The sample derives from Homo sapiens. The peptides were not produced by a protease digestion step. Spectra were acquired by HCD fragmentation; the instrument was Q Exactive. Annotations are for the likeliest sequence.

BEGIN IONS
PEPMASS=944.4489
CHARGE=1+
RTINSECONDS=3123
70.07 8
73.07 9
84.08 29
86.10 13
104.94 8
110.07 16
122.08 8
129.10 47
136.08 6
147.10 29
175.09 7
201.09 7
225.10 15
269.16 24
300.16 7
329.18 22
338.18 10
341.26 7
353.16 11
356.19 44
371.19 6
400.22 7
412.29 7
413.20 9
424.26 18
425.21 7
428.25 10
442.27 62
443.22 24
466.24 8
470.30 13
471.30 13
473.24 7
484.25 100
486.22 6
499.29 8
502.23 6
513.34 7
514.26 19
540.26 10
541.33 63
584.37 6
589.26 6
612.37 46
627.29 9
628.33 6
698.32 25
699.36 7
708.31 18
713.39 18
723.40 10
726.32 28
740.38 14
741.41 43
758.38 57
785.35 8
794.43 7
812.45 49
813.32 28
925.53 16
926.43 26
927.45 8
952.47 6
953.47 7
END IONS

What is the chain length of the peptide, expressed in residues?
9 residues.

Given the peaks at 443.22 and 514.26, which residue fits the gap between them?
The residue mass of alanine (A) is 71.04, which matches the gap of 71.04.

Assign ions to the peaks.
356.19 (y3 +HSL), 443.22 (y4 +S), 514.26 (y5 +A), 758.38 (y7 +PF), 502.23 (b5), 589.26 (b6 +S), 726.32 (b7 +H), 338.18 (y3-H2O), 425.21 (y4-H2O), 740.38 (y7-H2O), 708.31 (b7-H2O), 698.32 (a7), 926.43 (precursor-H2O), 540.26 (int(PFASH)), 627.29 (int(PFASHS)), 70.07 (Imm-P), 86.10 (Imm-L/I), 110.07 (Imm-H)

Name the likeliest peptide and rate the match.
GEPFASHSL, 99%

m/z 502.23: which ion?
Identity of m/z 502.23: b5 - the first 5 residues (GEPFA), charge 1+.

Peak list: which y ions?
y3, y4, y5 and y7.

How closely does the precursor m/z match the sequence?
The calculated m/z comes out at 944.4472, for an error of +1.8 ppm.

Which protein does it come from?
RNA-binding protein 41 (RBM41, Q96IZ5), residues 210 to 218.